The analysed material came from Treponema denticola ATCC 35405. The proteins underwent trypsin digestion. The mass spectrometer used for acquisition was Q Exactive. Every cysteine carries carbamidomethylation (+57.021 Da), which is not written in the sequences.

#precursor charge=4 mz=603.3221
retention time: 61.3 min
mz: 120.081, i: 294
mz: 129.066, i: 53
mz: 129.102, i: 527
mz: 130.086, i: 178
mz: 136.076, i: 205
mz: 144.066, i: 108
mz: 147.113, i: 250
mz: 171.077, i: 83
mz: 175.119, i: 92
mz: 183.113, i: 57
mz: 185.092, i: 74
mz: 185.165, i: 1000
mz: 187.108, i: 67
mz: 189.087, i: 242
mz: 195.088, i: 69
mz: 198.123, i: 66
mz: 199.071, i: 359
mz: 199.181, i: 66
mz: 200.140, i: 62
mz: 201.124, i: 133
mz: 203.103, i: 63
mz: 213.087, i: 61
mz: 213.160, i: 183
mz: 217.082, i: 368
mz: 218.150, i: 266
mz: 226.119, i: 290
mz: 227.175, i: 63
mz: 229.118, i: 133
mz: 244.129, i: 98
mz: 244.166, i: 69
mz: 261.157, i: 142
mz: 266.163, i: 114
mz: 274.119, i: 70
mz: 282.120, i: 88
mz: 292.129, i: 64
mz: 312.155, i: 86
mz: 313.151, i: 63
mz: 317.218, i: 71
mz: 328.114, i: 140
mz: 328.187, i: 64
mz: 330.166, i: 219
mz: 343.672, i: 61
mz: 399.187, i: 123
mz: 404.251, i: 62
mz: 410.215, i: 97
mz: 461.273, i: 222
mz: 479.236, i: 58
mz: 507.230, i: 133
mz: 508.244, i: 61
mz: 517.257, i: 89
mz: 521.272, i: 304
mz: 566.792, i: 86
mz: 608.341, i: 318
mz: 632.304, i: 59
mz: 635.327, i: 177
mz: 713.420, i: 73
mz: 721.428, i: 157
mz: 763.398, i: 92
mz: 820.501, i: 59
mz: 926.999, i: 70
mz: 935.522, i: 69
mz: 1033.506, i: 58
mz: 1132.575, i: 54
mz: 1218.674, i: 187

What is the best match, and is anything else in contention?
VIDTEPQSGHKPSVDVLFGSVAK
Match confidence: 0.99

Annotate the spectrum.
a(2)+ 185.165 | y(1)-H2O+ 129.102 | y(6)+ 608.341 | Imm-F 120.081 | internal GSV-H2O 226.119 | y(2)+ 218.150 | y(1)+ 147.113 | y(5)+ 461.273 | internal IDT 330.166 | y(12)+ 1218.674 | b(2)+ 213.160 | y(1)-NH3+ 130.086 | internal PQSGHK 635.327 | y(7)+ 721.428 | internal PQSGH 507.230 | y(2)-NH3+ 201.124 | internal PSVD 399.187 | internal GSV 244.129 | internal SGHK 410.215 | internal SGH 282.120 | internal IDT-H2O 312.155 | y(3)+ 317.218 | internal FGS-H2O 274.119 | y(18)++ 926.999 | y(9)+ 935.522 | b(3)+ 328.187 | internal FGS 292.129 | internal PQS 313.151 | y(4)+ 404.251 | y(2)-H2O+ 200.140 | y(8)+ 820.501 | b(22)++ 1132.575

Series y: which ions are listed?
y1, y2, y3, y4, y5, y6, y7, y8, y9, y12 and y18.